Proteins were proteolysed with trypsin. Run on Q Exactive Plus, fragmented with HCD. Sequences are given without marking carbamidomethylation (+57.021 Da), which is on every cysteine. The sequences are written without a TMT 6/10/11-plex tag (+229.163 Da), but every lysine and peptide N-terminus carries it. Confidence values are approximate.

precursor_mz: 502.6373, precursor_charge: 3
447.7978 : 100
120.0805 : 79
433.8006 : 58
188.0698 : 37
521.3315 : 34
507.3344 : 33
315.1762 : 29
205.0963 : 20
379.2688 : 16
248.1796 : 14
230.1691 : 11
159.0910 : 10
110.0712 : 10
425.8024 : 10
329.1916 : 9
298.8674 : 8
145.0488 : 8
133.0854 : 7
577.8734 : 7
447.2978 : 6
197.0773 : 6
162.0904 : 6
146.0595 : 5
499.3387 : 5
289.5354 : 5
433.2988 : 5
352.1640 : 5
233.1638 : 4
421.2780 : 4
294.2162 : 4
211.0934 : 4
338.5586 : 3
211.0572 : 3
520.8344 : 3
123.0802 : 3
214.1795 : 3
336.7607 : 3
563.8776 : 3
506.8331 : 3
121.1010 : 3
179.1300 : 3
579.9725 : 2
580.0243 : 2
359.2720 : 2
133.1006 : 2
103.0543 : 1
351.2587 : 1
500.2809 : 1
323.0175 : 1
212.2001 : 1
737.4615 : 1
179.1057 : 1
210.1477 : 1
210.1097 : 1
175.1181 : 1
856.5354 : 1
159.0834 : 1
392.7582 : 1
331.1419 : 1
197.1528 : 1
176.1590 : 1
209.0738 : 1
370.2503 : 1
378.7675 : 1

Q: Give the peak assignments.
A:
| m/z | ion |
|---|---|
| 205.0963 | y1 |
| 352.1640 | y2 |
| 294.2162 | b1^2+ |
| 379.2688 | b3^2+ |
| 447.7978 | b4^2+ |
| 521.3315 | b5^2+ |
| 577.8734 | b6^2+ |
| 110.0712 | Imm-H |
| 120.0805 | Imm-F |
| 159.0910 | Imm-W |
| 230.1691 | whole tag |

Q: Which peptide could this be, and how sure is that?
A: KIGHFLFW (99%)

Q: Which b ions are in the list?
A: b1, b3, b4, b5 and b6.

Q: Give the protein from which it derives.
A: Phosphatidylinositol 4,5-bisphosphate 3-kinase catalytic subunit delta isoform (Pik3cd, O35904), residues 641 to 648 (shared; other genes: 1).